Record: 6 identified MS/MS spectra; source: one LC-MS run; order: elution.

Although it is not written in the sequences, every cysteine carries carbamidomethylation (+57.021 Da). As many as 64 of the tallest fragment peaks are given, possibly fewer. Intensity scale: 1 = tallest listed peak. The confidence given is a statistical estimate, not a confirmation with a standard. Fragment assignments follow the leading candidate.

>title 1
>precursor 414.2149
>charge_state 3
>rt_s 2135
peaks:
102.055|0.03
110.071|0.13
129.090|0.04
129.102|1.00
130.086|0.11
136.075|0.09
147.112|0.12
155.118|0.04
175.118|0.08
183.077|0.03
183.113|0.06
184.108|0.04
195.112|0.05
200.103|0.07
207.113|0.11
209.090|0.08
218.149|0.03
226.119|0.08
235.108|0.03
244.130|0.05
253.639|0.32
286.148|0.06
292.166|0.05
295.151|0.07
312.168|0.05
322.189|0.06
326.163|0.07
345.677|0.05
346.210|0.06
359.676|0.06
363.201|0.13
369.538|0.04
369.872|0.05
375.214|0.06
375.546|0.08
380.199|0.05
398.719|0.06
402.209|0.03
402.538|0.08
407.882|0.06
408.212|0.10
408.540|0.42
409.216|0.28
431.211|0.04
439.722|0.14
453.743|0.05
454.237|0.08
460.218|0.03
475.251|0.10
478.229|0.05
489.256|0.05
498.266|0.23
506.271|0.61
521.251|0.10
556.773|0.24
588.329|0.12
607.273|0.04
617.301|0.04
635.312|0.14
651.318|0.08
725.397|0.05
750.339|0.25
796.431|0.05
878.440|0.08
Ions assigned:
* 175.118 = y1+
* 322.189 = y2+
* 409.216 = y3+
* 506.271 = y4+
* 253.639 = y4++
* 635.312 = y5+
* 750.339 = y6+
* 878.440 = y7+
* 439.722 = y7++
* 521.251 = y8++
* 556.773 = y9++
* 363.201 = b3+
* 617.301 = y5-H2O+
* 431.211 = y7-NH3++
* 183.113 = b2-NH3+
* 295.151 = b5-NH3++
* 359.676 = b6-NH3++
* 408.212 = p-H2O+++
* 408.540 = p-NH3+++
* 207.113 = AY-CO internal
* 235.108 = AY internal
* 292.166 = YK internal
* 478.229 = AYKD internal
* 102.055 = Imm-E
* 136.075 = Imm-Y
Candidates: {"KAYKDEPSFR": "very strong"}
Mods: none
Share of listed intensity explained: 50%
Further peaks fit a co-eluting peptide: DKAQAHIEAGAK (3+), giving y1+ 147.112, y2+ 218.149, b2+ 244.130, y4+ 346.210, y5+ 475.251, y6+ 588.329, b6+ 651.318, y7+ 725.397, y8+ 796.431

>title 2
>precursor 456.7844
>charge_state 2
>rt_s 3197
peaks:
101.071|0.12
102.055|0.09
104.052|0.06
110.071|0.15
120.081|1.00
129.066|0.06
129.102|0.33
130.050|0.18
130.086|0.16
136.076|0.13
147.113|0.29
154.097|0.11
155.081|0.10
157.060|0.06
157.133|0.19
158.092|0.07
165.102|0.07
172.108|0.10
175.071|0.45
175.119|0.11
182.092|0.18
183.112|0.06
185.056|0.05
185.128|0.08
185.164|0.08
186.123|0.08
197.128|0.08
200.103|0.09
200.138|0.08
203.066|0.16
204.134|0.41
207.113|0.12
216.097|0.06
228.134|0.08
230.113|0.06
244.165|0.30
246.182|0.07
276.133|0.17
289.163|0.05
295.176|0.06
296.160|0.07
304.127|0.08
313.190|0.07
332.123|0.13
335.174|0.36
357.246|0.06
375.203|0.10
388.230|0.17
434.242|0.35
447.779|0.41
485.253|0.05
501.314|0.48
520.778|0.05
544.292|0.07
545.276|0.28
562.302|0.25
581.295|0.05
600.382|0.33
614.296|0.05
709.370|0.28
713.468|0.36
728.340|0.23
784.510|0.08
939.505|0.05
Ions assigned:
* 175.119 = y1+
* 289.163 = y2+
* 388.230 = y3+
* 501.314 = y4+
* 600.382 = y5+
* 713.468 = y6+
* 784.510 = y7+
* 200.103 = b2+
* 313.190 = b3+
* 158.092 = y1-NH3+
* 182.092 = b2-H2O+
* 295.176 = b3-H2O+
* 296.160 = b3-NH3+
* 101.071 = a1+
* 172.108 = a2+
* 447.779 = p-H2O++
Candidates: {"QALVLVNR": "very strong"}
Mods: none
Share of listed intensity explained: 26%
Further peaks fit a co-eluting peptide: DSFQVMGK (2+), giving y1+ 147.113, b2+ 203.066, y2+ 204.134, y3+ 335.174, y4+ 434.242, y5+ 562.302, y6+ 709.370

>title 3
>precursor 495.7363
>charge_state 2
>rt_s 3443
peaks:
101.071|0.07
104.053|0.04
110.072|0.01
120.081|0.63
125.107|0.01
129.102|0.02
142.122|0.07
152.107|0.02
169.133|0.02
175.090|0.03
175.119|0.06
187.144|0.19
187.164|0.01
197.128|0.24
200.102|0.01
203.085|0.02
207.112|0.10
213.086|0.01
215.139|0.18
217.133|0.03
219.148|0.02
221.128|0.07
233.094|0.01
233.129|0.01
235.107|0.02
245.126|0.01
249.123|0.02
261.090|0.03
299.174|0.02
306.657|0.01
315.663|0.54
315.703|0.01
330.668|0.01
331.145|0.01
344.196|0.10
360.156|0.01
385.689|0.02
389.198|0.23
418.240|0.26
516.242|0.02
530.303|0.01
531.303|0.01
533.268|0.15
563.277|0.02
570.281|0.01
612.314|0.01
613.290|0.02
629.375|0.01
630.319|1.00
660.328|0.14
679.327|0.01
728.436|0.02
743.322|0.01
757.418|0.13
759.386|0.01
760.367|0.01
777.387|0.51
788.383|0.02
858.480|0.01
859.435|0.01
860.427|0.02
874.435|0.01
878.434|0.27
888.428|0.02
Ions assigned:
* 175.119 = y1+
* 563.277 = y4+
* 660.328 = y5+
* 330.668 = y5++
* 788.383 = y6+
* 203.085 = b2+
* 331.145 = b3+
* 175.090 = a2+
* 101.071 = Imm-Q
* 104.053 = Imm-M
Candidates: {"MAQPWAMR": "strong"}
Mods: none
Share of listed intensity explained: 7%

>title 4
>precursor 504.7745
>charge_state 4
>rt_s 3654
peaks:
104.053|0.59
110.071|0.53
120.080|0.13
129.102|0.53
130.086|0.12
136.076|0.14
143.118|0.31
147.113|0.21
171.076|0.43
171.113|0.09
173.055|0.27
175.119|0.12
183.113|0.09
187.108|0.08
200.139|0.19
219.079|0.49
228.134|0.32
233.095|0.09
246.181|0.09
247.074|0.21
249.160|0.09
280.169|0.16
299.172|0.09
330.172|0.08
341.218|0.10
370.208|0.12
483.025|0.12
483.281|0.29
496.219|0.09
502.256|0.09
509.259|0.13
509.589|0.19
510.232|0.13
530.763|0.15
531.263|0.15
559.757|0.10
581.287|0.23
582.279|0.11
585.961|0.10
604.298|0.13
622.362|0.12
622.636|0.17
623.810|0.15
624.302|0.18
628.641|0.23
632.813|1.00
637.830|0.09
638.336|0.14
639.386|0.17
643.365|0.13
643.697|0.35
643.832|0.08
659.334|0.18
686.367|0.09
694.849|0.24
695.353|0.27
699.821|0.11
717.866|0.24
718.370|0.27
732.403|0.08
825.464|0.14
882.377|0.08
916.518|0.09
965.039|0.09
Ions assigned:
* 147.113 = y1+
* 246.181 = y2+
* 825.464 = y7+
* 604.298 = y11++
* 632.813 = y12++
* 717.866 = y14++
* 228.134 = b2+
* 341.218 = b3+
* 639.386 = b7+
* 129.102 = y1-H2O+
* 130.086 = y1-NH3+
* 623.810 = y12-H2O++
* 624.302 = y12-NH3++
* 695.353 = b15-NH3++
* 200.139 = a2+
* 143.118 = AV-CO internal
* 171.113 = AV internal
* 299.172 = NIA internal
* 370.208 = NIAA internal
* 104.053 = Imm-M
* 110.071 = Imm-H
* 718.370 = y14++ M+1
Candidates: {"LNIAAVGIGGMGHTNINHVK": "strong"}
Mods: none
Share of listed intensity explained: 47%

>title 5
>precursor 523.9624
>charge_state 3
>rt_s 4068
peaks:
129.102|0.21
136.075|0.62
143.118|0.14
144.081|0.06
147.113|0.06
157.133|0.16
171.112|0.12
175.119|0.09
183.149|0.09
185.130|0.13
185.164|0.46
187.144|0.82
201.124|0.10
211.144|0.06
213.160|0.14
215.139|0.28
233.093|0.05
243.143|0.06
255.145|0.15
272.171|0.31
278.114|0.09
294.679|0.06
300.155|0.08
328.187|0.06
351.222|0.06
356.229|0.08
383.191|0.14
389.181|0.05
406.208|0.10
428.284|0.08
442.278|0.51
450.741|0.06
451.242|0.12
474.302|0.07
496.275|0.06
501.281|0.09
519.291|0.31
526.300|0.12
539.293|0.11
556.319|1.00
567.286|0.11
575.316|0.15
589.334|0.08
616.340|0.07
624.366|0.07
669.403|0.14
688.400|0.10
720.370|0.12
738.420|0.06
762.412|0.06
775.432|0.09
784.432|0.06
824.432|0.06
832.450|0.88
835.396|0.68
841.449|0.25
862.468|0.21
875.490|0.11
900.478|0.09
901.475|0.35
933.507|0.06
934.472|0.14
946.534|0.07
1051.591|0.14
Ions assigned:
* 175.119 = y1+
* 272.171 = y2+
* 442.278 = y4+
* 556.319 = y5+
* 669.403 = y6+
* 784.432 = y7+
* 841.449 = y8+
* 1051.591 = y10+
* 526.300 = y10++
* 278.114 = b2+
* 406.208 = b3+
* 519.291 = b4+
* 616.340 = b5+
* 901.475 = b8+
* 451.242 = b8++
* 255.145 = y2-NH3+
* 539.293 = y5-NH3+
* 824.432 = y8-NH3+
* 389.181 = b3-NH3+
* 501.281 = b4-H2O+
* 143.118 = LG-CO internal
* 171.112 = LG internal
* 183.149 = LP-CO internal
* 211.144 = LP internal
* 243.143 = NK internal
* 356.229 = NKL internal
* 383.191 = PLGD internal
* 496.275 = PLGDI internal
* 136.075 = Imm-Y
Candidates: {"YNKLPLGDINGIPR": "very strong"}
Mods: none
Share of listed intensity explained: 48%
From protein: Hydroxylamine reductase (hcp, A0A6N2UY24)
Further peaks fit a co-eluting peptide: LVDMDLSVR (2+), giving b2+ 213.160, b3+ 328.187, y4+ 474.302, y6+ 720.370, y7+ 835.396

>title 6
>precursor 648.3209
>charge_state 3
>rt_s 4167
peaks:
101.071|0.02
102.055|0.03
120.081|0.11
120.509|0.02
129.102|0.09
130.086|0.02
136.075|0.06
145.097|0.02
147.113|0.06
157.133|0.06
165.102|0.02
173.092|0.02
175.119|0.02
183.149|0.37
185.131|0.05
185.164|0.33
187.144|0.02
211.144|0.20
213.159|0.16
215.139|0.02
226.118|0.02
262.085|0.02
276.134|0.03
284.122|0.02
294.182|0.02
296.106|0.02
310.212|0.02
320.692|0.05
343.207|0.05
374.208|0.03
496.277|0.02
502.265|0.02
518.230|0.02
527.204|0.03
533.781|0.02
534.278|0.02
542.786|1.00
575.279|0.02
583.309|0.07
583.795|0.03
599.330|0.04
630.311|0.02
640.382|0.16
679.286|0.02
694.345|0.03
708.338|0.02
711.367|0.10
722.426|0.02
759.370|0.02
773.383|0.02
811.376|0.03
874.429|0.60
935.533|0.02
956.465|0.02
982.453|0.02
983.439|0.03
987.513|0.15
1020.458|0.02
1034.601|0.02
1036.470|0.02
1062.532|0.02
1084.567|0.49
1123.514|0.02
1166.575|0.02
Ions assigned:
* 175.119 = y1+
* 343.207 = y3+
* 640.382 = y6+
* 320.692 = y6++
* 1166.575 = y11+
* 583.795 = y11++
* 185.131 = b2+
* 630.311 = b7+
* 874.429 = b9+
* 575.279 = y11-NH3++
* 759.370 = b8-H2O+
* 157.133 = a2+
* 284.122 = PAD internal
* 102.055 = Imm-E
* 120.081 = Imm-F
Candidates: {"ALESGATFPADNEPSIPAR": "strong"}
Mods: none
Share of listed intensity explained: 24%
Further peaks fit a co-eluting peptide: VLPIYQSTTFK (2+), giving y1+ 147.113, b2+ 213.159, y2+ 294.182, b3+ 310.212, y4+ 496.277, y5+ 583.309, y6+ 711.367, y8+ 987.513, y9+ 1084.567

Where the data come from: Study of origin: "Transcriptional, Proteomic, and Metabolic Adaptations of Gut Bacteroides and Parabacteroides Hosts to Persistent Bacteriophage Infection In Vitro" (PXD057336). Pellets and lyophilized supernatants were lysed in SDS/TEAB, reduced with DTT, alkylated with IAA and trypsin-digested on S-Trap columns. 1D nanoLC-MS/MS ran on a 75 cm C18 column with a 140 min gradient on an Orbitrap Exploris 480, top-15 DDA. Proteolysis was carried out with trypsin. Fragment spectra were generated by HCD and measured on Orbitrap Exploris 480.